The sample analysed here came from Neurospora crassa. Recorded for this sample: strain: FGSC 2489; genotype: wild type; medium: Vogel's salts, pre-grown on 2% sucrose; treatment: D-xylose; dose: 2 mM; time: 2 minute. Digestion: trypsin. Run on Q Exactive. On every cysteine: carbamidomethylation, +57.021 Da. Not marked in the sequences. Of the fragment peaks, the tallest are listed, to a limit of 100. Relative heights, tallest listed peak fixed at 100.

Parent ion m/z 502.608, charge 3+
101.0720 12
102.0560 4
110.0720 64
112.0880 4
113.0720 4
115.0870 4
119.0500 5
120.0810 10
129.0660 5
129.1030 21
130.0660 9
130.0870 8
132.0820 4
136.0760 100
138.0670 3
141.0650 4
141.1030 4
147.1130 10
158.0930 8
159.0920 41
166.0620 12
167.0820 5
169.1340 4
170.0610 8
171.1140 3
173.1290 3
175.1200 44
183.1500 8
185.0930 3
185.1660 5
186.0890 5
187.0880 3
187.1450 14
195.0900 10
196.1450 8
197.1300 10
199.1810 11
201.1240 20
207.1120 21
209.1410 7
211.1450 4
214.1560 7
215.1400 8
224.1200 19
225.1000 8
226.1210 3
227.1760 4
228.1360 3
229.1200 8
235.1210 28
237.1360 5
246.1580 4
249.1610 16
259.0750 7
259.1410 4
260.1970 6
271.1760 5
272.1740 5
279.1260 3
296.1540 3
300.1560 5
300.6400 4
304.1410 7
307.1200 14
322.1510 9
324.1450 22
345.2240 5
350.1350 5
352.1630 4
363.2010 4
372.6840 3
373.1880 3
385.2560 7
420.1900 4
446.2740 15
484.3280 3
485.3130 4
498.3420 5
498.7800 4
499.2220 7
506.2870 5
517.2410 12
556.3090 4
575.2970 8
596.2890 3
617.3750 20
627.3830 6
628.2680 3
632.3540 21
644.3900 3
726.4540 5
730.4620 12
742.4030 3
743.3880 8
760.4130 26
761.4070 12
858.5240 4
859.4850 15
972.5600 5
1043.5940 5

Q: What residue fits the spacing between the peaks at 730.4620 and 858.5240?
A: The step is 128.0620; glutamine (Q) has residue mass 128.0586 and matches it.

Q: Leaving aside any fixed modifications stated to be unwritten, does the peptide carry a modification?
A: Negative.

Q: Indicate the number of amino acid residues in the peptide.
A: Number of residues: 13.

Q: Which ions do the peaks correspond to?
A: y(1) = 175.12, y(5) = 617.38, y(6) = 730.46, y(7) = 858.52, y(8) = 972.56, y(9) = 1043.59, b(3) = 350.14, y(1)-NH3 = 158.09, a(2) = 207.11, internal ADI = 300.16, immonium Q = 101.07, immonium R-NH3 = 112.09, immonium Y = 136.08

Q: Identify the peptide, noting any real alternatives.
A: YADIANQISNLKR (99%)

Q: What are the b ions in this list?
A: b3.

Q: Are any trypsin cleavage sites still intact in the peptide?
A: 1 (after K12).